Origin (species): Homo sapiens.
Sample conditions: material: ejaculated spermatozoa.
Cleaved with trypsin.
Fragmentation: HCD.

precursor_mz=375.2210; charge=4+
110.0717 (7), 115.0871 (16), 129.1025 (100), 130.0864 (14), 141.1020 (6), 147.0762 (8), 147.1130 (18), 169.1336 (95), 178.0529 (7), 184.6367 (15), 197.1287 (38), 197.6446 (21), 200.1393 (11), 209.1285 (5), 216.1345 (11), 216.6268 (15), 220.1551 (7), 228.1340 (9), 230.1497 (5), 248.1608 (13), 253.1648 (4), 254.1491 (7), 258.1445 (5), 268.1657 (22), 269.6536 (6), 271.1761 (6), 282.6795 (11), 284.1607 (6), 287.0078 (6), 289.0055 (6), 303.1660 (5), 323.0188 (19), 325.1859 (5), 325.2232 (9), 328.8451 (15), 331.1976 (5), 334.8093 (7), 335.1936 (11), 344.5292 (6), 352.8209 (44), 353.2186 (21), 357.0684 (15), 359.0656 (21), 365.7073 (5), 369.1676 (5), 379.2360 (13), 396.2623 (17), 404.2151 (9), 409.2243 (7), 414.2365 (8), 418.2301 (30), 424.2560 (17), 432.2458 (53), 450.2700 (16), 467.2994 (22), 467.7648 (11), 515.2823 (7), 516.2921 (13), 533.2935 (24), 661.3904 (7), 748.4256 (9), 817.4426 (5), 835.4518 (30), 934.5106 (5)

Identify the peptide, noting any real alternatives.
AKPVAPVSSKTPSTK
Assignment confidence: almost certain

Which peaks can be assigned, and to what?
mz,ion
147.1130,y1
248.1608,y2
335.1936,y3
432.2458,y4
216.6268,y4++
533.2935,y5
661.3904,y6
331.1976,y6++
748.4256,y7
835.4518,y8
418.2301,y8++
467.7648,y9++
516.2921,y10++
344.5292,y10+++
200.1393,b2
396.2623,b4
467.2994,b5
282.6795,b6++
129.1025,y1-H2O
130.0864,y1-NH3
230.1497,y2-H2O
414.2365,y4-H2O
515.2823,y5-H2O
258.1445,y5-H2O++
365.7073,y7-H2O++
817.4426,y8-H2O
409.2243,y8-H2O++
379.2360,b4-NH3
450.2700,b5-NH3
268.1657,internal PVA
284.1607,internal PVS
303.1660,internal SSK
325.2232,internal KPV
404.2151,internal SSKT